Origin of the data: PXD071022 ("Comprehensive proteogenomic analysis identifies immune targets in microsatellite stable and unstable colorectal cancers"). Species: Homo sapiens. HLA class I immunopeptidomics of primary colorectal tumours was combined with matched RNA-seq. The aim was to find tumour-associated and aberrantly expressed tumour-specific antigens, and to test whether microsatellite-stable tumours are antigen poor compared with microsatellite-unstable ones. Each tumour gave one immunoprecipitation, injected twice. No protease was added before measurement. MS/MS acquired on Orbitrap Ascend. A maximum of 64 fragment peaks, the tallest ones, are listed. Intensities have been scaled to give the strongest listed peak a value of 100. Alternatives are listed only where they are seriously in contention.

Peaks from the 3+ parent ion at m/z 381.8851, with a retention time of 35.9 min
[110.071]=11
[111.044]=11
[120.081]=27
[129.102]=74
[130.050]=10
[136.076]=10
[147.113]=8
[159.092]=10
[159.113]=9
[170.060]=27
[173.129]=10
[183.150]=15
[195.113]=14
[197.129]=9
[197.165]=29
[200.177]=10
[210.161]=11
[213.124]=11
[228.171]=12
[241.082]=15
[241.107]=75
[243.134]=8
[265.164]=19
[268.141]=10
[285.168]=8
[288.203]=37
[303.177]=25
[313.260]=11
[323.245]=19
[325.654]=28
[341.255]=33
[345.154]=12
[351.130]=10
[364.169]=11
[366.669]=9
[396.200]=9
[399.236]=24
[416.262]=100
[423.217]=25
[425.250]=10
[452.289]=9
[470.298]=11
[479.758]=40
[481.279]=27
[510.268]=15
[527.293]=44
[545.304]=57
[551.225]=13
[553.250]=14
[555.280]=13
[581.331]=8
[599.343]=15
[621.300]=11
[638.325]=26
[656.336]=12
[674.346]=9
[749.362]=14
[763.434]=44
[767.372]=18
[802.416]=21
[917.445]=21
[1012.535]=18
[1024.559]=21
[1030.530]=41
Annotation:
y2 +RL	288.203
y3 +Q	416.262
y4 +E	545.304
y5 +E	674.346
b2 +KV	228.171
b3 +I	341.255
b4 +E	470.298
b5 +E	599.343
b8 +EQR	1012.535
y3-NH3	399.236
y4-H2O	527.293
y5-H2O	656.336
b2-H2O	210.161
b3-H2O	323.245
b4-H2O	452.289
b5-H2O	581.331
a2	200.177
a3	313.260
Best candidate: KVIEEEQRL, probability 0.99
Modifications: none | Molecular formula: C49H86N14O17 | Precursor error: +3.4 ppm | Matched intensity: 33% | Bond coverage: 7 of 8 | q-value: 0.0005 | Protein match: cGMP-inhibited 3',5'-cyclic phosphodiesterase 3A (PDE3A, Q14432) | Taxon: Homo sapiens | Precursor neutral mass: 1142.633 Da